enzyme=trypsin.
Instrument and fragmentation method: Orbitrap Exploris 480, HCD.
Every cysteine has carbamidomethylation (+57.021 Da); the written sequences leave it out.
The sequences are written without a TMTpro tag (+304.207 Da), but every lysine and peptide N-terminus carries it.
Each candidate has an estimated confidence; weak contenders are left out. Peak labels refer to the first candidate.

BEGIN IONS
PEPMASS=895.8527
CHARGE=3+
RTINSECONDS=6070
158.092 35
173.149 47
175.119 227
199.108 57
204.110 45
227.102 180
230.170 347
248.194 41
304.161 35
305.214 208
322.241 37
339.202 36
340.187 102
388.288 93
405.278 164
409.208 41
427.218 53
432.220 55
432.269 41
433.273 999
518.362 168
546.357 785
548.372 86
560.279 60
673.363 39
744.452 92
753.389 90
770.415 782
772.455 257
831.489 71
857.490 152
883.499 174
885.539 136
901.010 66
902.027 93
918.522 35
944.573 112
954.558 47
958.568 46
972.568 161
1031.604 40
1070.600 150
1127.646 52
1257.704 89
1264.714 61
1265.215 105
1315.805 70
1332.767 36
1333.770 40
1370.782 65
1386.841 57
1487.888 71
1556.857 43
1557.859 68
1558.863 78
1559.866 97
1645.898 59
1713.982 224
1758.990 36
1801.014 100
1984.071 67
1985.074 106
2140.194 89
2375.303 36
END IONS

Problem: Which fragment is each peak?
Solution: y1 +R = 175.119; y2 +E = 304.161; y3 +Q = 432.220; y4 +Q = 560.279; y5 +L = 673.363; y6 +P = 770.415; y7 +I = 883.499; y8 +K = 1315.805; y9 +A = 1386.841; y10 +T = 1487.888; y10^2 = 744.452; y12 +PE = 1713.982; y12^2 = 857.490; y13 +S = 1801.014; y13^2 = 901.010; y16 +PEL = 2140.194; y16^2 = 1070.600; b1 +Q = 433.273; b2 +L = 546.357; b4 +PE = 772.455; b5 +L = 885.539; b6 +S = 972.568; b11^2 = 902.027; b12^2 +I = 958.568; y1-17 = 158.092; y6-17 = 753.389; b6-18 = 954.558; a1 = 405.278; a2 = 518.362; a6 = 944.573; int. PE-28 = 199.108; int. PE = 227.102; int. PLQ = 339.202; int. LPE = 340.187; int. PELS = 427.218; int. PETAK = 831.489; tag ion = 305.214

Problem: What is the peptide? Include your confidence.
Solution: QLPELSPETAKIPLQQER
Conf.: 0.99

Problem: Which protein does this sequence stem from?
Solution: Isoform 10 of Sorbin and SH3 domain-containing protein 2 (SORBS2, O94875-10), residues 131 to 148.

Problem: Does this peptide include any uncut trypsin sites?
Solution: 1, namely after K11.

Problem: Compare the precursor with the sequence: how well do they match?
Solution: The calculated m/z equals 895.8525; accordingly, the error equals +0.2 ppm.